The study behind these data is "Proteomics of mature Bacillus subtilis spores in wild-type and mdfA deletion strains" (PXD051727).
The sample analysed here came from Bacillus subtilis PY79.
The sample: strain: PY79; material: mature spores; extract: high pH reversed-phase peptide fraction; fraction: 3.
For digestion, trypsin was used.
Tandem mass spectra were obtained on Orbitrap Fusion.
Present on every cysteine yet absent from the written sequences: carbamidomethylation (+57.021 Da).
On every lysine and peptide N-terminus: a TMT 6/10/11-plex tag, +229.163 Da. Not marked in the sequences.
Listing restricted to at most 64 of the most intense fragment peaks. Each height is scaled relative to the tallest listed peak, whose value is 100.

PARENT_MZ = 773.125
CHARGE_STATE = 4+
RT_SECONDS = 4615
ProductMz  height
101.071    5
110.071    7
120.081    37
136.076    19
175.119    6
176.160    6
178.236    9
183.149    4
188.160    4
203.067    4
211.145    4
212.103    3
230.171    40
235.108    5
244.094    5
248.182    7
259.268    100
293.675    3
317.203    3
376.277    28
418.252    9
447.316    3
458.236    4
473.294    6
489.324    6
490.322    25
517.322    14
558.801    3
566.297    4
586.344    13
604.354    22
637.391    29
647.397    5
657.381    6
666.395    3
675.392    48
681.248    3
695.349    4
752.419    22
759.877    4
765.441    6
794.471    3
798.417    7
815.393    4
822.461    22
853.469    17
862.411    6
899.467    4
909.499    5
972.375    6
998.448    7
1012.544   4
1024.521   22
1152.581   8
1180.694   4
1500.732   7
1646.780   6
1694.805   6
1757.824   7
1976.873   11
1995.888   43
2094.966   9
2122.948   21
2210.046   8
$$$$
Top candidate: STVSAFSDQYQQETGDQLTDFNK, carrying a sodium ion in place of a proton (+21.982 Da) at an undetermined site
Posterior probability: 90%
Protein: NH(3)-dependent NAD(+) synthetase (nadE, P08164)
Organism: Bacillus subtilis
Precursor neutral mass: 3088.471 Da
Fragment annotation:
| m/z | ion |
|---|---|
| 376.277 | y1 |
| 490.322 | y2 |
| 637.391 | y3 |
| 752.419 | y4 |
| 853.469 | y5 |
| 759.877 | y11 2+ |
| 1646.780 | y12 |
| 317.203 | b1 |
| 418.252 | b2 |
| 517.322 | b3 |
| 604.354 | b4 |
| 675.392 | b5 |
| 822.461 | b6 |
| 909.499 | b7 |
| 1024.521 | b8 |
| 1152.581 | b9 |
| 1995.888 | b16 |
| 473.294 | y2-NH3 |
| 1500.732 | y11-H2O |
| 815.393 | y12-NH3 2+ |
| 1757.824 | y13-NH3 |
| 586.344 | b4-H2O |
| 657.381 | b5-H2O |
| 489.324 | a3 |
| 647.397 | a5 |
| 794.471 | a6 |
| 203.067 | SD internal |
| 235.108 | FS internal |
| 244.094 | DQ internal |
| 101.071 | Q immonium |
| 120.081 | F immonium |
| 136.076 | Y immonium |
| 230.171 | whole tag |